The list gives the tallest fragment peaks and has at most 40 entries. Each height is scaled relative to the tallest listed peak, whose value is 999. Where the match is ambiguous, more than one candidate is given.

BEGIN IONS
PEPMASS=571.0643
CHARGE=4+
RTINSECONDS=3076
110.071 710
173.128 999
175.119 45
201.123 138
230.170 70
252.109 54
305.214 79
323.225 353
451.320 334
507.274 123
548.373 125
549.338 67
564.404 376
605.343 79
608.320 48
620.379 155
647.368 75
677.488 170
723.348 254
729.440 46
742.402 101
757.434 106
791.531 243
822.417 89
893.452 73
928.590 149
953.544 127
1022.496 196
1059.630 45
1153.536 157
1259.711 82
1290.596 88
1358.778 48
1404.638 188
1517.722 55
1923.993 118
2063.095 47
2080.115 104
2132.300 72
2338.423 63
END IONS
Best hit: (tmtpro)-TVSSEDVAEMHNILK(tmtpro) 99%
Molecular formula: C86[13C]14H167N21[15N]4O32S
Calculated monoisotopic mass: 2280.2281 Da
Mass error: +0.0 ppm
Share of listed intensity explained: 35%
Backbone bonds with an ion: 8 of 14
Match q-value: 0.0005
Taxon: Rattus norvegicus
Observed mass: 2280.228 Da
Order not fixed by the main ion series: T1-D6, A8-E9
Annotated peaks: imm(H) 110.07, intact tag 305.21, y1 451.32, y2 564.40, y3 677.49, y4 791.53, y5 928.59, y6 1059.63, y8 1259.71, y9 1358.78

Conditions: Species sampled: Rattus norvegicus. The sample: material: hippocampus; time: young adult (8 weeks old at start); tmt mix: ethanol gavage and water gavage rats; fraction: 23. Proteolysis was carried out with trypsin. Spectra were acquired on Q Exactive HF.